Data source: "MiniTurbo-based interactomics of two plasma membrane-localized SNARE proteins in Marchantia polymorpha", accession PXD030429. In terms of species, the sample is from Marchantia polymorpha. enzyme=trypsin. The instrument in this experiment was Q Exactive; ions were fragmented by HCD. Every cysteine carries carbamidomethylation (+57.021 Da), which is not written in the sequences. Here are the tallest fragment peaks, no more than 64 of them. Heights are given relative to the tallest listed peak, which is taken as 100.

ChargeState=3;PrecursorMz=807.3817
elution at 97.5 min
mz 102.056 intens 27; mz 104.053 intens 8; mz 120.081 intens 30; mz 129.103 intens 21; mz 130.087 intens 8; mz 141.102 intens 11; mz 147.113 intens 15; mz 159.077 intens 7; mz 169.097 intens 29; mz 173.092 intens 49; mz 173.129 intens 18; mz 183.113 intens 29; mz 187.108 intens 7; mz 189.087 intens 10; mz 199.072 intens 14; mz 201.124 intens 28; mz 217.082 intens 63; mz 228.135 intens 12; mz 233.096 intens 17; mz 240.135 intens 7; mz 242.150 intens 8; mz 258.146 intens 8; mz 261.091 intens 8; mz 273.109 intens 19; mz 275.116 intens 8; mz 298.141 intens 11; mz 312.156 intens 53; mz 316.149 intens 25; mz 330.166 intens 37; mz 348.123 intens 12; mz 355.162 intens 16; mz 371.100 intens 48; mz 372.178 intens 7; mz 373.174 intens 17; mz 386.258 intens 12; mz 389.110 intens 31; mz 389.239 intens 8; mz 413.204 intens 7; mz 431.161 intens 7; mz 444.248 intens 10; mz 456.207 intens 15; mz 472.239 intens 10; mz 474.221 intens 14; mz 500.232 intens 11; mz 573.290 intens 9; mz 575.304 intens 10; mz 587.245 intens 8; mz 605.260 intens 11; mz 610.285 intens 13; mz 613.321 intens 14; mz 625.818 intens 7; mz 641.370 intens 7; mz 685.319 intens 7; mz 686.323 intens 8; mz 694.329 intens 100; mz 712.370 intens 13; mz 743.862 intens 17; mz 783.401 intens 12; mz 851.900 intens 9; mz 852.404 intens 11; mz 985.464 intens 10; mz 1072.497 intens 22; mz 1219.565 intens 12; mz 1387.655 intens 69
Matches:
1) LSEMTGVSEVPAFSSDAHADLEK | 99%
Theoretical neutral mass: 2419.1213 Da
Precursor mass error: +0.8 ppm
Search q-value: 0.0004
Protein: Adenylosuccinate lyase (AXG93_2752s1670, A0A176VV32)
Measured neutral mass: 2419.123 Da
Assignments: 102.056 immonium E, 104.053 immonium M, 120.081 immonium F, 129.103 y1-H2O, 130.087 y1-NH3, 141.102 int. PA-CO, 147.113 y1, 159.077 int. TG, 169.097 int. PA, 173.129 a2, 183.113 b2-H2O, 187.108 int. VS, 189.087 int. SE-CO, 199.072 int. SE-H2O, 201.124 b2, 217.082 int. SE, 233.096 int. MT, 258.146 y2-H2O, 261.091 int. EM, 298.141 int. VSE-H2O, 312.156 b3-H2O, 316.149 int. VSE, 330.166 b3, 348.123 int. SEM, 373.174 int. GVSE, 389.239 y3, 413.204 int. SEVP, 575.304 y5, 605.260 int. PAFSSD, 610.285 y11++, 685.319 y13-H2O++, 694.329 y13++, 712.370 y6, 743.862 y14++, 783.401 y7, 851.900 y16++, 852.404 y16++ iso1, 985.464 y9, 1072.497 y10, 1219.565 y11, 1387.655 y13